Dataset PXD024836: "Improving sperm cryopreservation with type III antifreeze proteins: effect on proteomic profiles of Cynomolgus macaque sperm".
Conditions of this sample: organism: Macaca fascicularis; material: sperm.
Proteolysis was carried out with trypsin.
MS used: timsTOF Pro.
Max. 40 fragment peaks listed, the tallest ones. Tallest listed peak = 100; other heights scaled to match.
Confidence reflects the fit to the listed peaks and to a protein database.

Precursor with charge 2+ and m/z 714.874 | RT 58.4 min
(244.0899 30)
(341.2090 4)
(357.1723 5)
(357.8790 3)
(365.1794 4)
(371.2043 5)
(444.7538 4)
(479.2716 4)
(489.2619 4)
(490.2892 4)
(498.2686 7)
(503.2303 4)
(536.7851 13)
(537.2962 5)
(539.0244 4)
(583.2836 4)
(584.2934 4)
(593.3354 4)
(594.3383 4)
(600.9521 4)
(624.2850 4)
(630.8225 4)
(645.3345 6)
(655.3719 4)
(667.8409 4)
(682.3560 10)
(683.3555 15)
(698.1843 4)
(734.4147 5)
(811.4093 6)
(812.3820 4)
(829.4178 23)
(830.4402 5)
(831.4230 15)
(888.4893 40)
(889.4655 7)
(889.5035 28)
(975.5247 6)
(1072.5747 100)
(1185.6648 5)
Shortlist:
#1 DQIPSPGLMVFPK | 90%
Molecular formula: C66H105N15O18S | Share of listed intensity explained: 56% | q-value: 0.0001 | Neutral mass: 1427.733 Da
Ions assigned:
244.0899: b2+
357.1723: b3+
444.7538: y8++
490.2892: y4+
498.2686: internal PGLMV
536.7851: y10++
583.2836: internal PSPGLM
593.3354: y11++
645.3345: internal PGLMVF
734.4147: y6+
888.4893: y8+
975.5247: y9+
1072.5747: y10+
1185.6648: y11+